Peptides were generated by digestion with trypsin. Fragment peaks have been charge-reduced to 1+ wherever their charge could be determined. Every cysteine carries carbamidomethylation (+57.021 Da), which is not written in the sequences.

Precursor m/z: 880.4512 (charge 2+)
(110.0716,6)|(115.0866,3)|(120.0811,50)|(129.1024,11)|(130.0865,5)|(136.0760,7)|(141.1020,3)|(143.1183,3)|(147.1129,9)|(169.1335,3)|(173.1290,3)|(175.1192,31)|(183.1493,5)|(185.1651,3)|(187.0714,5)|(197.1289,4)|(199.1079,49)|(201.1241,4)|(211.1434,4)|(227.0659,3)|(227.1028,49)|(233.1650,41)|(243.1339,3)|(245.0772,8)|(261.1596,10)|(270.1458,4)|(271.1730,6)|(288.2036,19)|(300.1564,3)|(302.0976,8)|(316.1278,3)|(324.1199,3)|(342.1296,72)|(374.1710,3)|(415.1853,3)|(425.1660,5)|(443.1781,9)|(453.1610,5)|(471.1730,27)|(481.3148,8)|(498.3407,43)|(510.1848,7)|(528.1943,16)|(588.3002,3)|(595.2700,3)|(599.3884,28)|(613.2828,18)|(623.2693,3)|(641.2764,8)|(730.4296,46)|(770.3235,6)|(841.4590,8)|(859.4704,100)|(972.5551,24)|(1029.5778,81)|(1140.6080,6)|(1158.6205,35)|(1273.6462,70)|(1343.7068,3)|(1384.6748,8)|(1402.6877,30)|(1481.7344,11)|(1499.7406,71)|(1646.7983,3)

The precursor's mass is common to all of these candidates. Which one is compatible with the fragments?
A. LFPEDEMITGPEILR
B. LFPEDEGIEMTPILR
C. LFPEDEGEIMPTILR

LFPEDEGIEMTPILR, candidate B. b and y ions that find a matching peak: 9 for A, 14 for B and 12 for C.

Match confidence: 99%
Fragment ions:
ion	m/z
F immonium	120.0811
y1	175.1192
int(PI-CO)	183.1493
int(EG)	187.0714
int(TP)	199.1079
int(PI)	211.1434
int(ED-H2O)	227.0659
int(PE)	227.1028
a2	233.1650
int(IE)	243.1339
int(ED)	245.0772
b2	261.1596
y2	288.2036
int(EGI)	300.1564
int(DEG)	302.0976
int(PED-H2O)	324.1199
int(PED)	342.1296
int(FPE)	374.1710
int(DEGI)	415.1853
int(PEDE)	471.1730
y4-NH3	481.3148
y4	498.3407
int(PEDEG)	528.1943
y5	599.3884
int(PEDEGI)	641.2764
y6	730.4296
y7-H2O	841.4590
y7	859.4704
y8	972.5551
y9	1029.5778
y10-H2O	1140.6080
y10	1158.6205
y11	1273.6462
y12-H2O	1384.6748
y12	1402.6877
y13-H2O	1481.7344
y13	1499.7406
y14	1646.7983